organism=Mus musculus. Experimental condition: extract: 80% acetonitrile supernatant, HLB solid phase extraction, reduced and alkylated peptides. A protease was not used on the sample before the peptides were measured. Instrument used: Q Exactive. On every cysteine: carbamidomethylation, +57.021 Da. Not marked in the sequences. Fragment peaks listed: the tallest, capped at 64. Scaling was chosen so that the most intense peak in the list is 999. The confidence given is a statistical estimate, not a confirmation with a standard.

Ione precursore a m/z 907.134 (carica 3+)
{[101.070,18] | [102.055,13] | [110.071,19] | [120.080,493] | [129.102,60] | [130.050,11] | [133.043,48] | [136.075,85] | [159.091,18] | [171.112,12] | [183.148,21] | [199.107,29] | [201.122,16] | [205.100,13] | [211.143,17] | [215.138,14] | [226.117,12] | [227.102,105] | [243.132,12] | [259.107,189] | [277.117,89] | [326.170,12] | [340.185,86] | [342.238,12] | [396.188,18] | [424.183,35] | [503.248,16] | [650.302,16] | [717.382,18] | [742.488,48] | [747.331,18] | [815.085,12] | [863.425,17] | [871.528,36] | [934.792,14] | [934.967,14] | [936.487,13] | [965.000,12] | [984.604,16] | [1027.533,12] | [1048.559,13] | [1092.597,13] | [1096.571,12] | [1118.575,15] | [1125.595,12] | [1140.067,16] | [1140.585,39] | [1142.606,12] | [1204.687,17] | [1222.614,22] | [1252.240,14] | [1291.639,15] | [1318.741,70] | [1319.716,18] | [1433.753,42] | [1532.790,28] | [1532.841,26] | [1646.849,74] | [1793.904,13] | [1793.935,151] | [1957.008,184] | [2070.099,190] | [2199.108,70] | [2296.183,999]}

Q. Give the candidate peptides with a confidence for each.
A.
1. [Acetyl]-SFFPELYFNVDNGYLEGLVRGLK | high, 99%

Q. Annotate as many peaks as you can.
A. {"2296.183": "y20", "120.080": "immonium F", "2070.099": "y18", "259.107": "b2-H2O", "1957.008": "y17", "1793.935": "y16", "227.102": "internal PE", "277.117": "b2", "340.185": "internal PEL", "136.075": "immonium Y", "1646.849": "y15", "1318.741": "y12", "2199.108": "y19", "129.102": "y1-H2O", "742.488": "y7", "1433.753": "y13", "871.528": "y8", "424.183": "b3", "199.107": "internal PE-CO", "1532.841": "y14", "396.188": "a3", "717.382": "y13²⁺", "1204.687": "y11", "503.248": "internal PELY", "984.604": "y9", "1140.067": "y20-NH3²⁺", "215.138": "internal EL-CO", "102.055": "a1", "815.085": "y21³⁺", "243.132": "internal EL", "171.112": "internal GL", "130.050": "b1"}